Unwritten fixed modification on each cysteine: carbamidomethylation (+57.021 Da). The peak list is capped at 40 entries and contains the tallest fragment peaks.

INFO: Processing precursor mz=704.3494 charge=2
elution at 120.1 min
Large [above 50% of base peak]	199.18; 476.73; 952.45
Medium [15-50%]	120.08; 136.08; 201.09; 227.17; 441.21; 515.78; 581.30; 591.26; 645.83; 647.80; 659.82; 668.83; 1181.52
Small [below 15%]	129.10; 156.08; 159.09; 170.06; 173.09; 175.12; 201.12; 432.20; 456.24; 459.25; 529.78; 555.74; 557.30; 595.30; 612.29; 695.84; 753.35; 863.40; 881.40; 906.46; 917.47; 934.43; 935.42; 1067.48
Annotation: 952.45 = y8; 1067.48 = y9; 1181.52 = y10; 227.17 = b2; 456.24 = b4; 934.43 = y8-H2O; 935.42 = y8-NH3; 199.18 = a2; 695.84 = p-NH3 2+
Putative peptide: LLNDPQLILMEA with a potassium ion in place of a proton (+37.956 Da) (unlocalised) - possible

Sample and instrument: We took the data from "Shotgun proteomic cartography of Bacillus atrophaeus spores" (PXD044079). Source species: Bacillus atrophaeus ATCC 9372. Experimental condition: strain: ATCC 9372; material: spores; extract: SDS-PAGE single band, trypsin digest. Proteins were subjected to digestion with trypsin. For these measurements the instrument was Q Exactive HF.